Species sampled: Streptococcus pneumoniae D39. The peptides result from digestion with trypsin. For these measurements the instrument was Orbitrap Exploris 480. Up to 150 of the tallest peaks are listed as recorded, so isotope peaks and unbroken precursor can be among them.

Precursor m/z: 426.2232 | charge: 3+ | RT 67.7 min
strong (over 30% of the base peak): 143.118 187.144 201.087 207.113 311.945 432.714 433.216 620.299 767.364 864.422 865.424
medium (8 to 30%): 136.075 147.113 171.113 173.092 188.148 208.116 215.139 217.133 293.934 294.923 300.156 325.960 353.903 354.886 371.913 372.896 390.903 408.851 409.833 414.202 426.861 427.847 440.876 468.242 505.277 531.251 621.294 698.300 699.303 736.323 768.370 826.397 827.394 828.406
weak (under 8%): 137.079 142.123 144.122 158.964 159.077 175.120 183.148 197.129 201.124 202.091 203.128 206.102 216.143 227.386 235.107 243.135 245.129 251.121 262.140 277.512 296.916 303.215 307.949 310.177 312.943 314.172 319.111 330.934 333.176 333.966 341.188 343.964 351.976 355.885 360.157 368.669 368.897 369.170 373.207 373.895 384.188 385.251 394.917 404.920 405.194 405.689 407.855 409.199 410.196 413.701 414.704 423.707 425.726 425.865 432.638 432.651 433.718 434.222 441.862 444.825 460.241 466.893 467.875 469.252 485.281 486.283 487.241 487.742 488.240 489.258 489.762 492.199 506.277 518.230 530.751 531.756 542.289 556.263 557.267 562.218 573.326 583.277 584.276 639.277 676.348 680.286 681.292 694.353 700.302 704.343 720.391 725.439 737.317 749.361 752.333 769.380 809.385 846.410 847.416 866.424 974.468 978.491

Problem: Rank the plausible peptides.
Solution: VAELPFDSDRK (0.99)

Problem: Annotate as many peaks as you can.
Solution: 432.714 [y7^2+], 864.422 [y7], 433.216 [y7^2+ iso1], 143.118 [a2], 620.299 [y5], 767.364 [y6], 865.424 [y7 iso1], 147.113 [y1], 505.277 [y4], 171.113 [b2], 768.370 [y6 iso1], 300.156 [b3], 489.258 [y8^2+], 360.157 [int. PFD], 303.215 [y2], 506.277 [y4 iso1], 866.424 [y7 iso2], 433.718 [y7^2+ iso2], 423.707 [y7-H2O^2+], 434.222 [y7^2+ iso3], 846.410 [y7-H2O], 314.172 [int. AEL], 384.188 [y6^2+], 557.267 [b10-NH3^2+], 489.762 [y8^2+ iso1], 562.218 [int. PFDSD], 769.380 [y6 iso2], 847.416 [y7-H2O iso1], 749.361 [y6-H2O], 144.122 [a2 iso1]
Looks chimeric with: MFLSPEK (2+, m/z 426.22): 373.207 [y3], 460.241 [y4], 573.326 [y5], 720.391 [y6]